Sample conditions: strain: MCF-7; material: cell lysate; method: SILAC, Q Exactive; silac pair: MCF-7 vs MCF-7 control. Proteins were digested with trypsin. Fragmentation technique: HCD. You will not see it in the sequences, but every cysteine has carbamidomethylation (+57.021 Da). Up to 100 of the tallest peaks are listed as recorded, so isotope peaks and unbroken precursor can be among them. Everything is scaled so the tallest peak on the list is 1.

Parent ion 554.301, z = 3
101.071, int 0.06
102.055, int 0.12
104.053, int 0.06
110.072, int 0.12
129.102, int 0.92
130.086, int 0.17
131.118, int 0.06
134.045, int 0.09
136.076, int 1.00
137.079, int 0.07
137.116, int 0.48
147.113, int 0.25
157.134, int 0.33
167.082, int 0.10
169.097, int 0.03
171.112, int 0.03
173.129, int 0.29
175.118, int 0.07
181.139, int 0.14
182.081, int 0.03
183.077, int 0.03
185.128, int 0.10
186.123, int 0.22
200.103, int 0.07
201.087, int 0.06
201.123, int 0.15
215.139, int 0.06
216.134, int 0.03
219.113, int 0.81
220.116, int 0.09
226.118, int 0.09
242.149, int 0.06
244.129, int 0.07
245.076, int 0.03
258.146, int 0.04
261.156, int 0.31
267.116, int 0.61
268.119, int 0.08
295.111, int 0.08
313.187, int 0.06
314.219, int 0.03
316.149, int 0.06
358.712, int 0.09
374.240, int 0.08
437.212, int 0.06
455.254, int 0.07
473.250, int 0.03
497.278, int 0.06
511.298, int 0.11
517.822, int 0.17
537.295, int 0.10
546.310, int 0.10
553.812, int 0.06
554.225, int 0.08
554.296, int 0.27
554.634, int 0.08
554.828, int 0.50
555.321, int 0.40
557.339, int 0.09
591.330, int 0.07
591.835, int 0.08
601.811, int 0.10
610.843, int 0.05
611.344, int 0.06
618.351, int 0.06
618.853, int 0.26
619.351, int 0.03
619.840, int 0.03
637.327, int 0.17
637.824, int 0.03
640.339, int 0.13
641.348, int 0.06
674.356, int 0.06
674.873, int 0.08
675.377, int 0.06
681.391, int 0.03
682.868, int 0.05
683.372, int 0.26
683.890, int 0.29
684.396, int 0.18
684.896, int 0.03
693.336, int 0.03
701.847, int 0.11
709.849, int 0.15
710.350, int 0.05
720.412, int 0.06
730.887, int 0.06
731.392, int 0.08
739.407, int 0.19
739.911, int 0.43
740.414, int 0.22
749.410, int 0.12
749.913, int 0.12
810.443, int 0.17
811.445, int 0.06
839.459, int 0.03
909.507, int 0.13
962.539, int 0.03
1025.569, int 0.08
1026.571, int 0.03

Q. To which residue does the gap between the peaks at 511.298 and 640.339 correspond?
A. A difference of 129.041 is observed; it matches glutamate (E), residue mass 129.043.

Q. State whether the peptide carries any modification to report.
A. None to report.

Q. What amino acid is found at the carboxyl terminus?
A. The residue is lysine (K).

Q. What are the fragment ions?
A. 136.076 is imm(Y), 129.102 is y1-18, 267.116 is a2, 261.156 is y2, 683.890 is y13^2, 554.296 is p^3, 147.113 is y1, 739.407 is y6, 684.396 is y13^2+i, 810.443 is y7, 130.086 is y1-17, 640.339 is y5, 749.410 is y14^2, 110.072 is imm(H), 749.913 is y14^2+i, 102.055 is imm(E), 511.298 is y4, 554.634 is p^3+i, 591.835 is y11^2+i, 295.111 is b2, 374.240 is y3, 268.119 is a2+i, 1025.569 is y9, 244.129 is y2-17, 591.330 is y11^2, 137.079 is imm(Y)+i, 104.053 is imm(M), 437.212 is internal AVEH, 641.348 is y5+i, 811.445 is y7+i, 684.896 is y13^2+2i, 1026.571 is y9+i

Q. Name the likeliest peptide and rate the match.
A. YMGKGVSKAVEHINK
Confidence in the match: 0.99
Also possible: none found